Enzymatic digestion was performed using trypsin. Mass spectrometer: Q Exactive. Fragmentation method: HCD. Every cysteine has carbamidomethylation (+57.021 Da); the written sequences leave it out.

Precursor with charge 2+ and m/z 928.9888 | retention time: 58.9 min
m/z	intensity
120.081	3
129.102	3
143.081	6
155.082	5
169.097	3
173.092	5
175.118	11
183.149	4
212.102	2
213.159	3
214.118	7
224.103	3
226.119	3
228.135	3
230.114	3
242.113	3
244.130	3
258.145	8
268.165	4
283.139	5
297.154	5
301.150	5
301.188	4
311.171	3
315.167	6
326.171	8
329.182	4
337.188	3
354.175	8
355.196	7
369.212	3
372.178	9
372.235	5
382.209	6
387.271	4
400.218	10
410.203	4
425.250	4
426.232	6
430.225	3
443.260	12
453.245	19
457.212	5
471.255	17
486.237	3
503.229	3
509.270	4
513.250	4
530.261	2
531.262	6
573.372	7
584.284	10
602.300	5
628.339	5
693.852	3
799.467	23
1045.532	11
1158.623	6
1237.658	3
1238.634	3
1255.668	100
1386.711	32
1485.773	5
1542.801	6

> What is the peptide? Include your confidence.
AAATGVMPLDMPESVLVR
Confidence in the match: 0.99

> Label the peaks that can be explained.
143.081 b2, 155.082 internal AT-H2O, 173.092 internal AT, 175.118 y1, 212.102 internal ATG-H2O, 213.159 internal VL, 214.118 b3, 226.119 internal AAT-H2O, 230.114 internal ATG, 244.130 internal AAT, 258.145 internal TGV, 297.154 b4-H2O, 301.150 internal AATG, 315.167 b4, 326.171 internal PLD, 329.182 internal ATGV, 354.175 b5-H2O, 387.271 y3, 443.260 a6, 453.245 b6-H2O, 457.212 internal MPLD, 471.255 b6, 573.372 y5, 584.284 b7-H2O, 602.300 b7, 628.339 y11²⁺, 799.467 y7, 1045.532 y9, 1158.623 y10, 1237.658 y11-H2O, 1238.634 y11-NH3, 1255.668 y11, 1386.711 y12, 1485.773 y13, 1542.801 y14

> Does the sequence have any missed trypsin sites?
Missed cleavages: none.

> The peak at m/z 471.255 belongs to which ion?
Ion: b6. m/z: 471.255. Corresponds to the first 6 residues (AAATGV), charge 1+.

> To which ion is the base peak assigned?
At m/z 1255.668: y11, corresponding to the last 11 residues (PLDMPESVLVR), charge 1+.